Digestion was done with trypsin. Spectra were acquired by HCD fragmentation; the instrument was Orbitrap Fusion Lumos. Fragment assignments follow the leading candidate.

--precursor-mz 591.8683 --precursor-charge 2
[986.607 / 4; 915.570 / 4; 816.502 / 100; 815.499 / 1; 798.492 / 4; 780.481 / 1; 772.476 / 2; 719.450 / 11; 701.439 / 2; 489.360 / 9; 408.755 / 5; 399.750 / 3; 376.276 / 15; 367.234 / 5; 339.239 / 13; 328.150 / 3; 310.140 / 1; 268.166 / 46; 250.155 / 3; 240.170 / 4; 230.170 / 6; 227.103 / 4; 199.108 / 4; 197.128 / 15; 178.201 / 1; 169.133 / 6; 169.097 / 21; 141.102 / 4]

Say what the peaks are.
y1 376.28
y2 489.36
y4 719.45
y5 816.50
y5(2+) 408.76
y6 915.57
y7 986.61
b2 197.13
b3 268.17
b4 367.23
y4-H2O 701.44
y5-H2O 798.49
y5-H2O(2+) 399.75
b3-H2O 250.16
a2 169.13
a3 240.17
a4 339.24
int PA-CO 141.10
int PA 169.10
int PE-CO 199.11
int PE 227.10
int PET-H2O 310.14
int PET 328.15
tag ion 230.17

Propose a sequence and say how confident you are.
* VPAVPETLK[TMT6plex] | very strong